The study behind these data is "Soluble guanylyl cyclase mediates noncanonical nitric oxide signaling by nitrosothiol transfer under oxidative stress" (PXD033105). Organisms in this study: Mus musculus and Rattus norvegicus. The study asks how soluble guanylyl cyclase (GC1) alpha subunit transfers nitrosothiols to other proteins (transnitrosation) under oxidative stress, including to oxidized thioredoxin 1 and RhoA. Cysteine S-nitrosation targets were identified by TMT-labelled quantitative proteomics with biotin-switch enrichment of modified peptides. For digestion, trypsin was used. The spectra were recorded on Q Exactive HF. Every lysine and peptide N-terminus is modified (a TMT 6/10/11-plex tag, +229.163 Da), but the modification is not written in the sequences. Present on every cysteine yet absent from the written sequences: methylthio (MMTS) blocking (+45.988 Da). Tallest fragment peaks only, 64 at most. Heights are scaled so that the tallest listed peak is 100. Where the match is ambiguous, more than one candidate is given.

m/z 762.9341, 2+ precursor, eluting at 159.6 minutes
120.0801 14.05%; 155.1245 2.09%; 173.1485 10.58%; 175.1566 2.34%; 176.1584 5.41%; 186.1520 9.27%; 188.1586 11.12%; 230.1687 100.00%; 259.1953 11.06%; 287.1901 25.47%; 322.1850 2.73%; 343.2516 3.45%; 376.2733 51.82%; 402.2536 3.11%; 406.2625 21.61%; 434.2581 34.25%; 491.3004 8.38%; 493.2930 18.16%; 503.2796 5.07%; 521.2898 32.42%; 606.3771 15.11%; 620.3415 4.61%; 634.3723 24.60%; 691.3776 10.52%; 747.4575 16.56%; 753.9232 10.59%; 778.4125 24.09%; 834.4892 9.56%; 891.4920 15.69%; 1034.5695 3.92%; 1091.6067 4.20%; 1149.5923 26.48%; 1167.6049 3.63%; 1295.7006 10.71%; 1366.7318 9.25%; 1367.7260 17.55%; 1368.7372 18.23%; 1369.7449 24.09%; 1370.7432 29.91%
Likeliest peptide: GFSLLSAEDK 99%
Monoisotopic mass: 1523.8601 Da; Precursor mass error: -4.2 ppm; Explained intensity: 75%; Bond coverage: 9 of 9; Precursor neutral mass: 1523.854 Da; Order taken from the database: none
Matched peaks:
tag ion	230.1687
y1	376.2733
b2	434.2581
b3	521.2898
b9	1149.5923
b1	287.1901
b4	634.3723
y5	778.4125
a2	406.2625
a3	493.2930
b5	747.4575
y6	891.4920
a4	606.3771
imm(F)	120.0801
a1	259.1953
p-H2O++	753.9232
y4	691.3776
b6	834.4892
y2	491.3004
b3-H2O	503.2796
y3	620.3415
y8	1091.6067
b8	1034.5695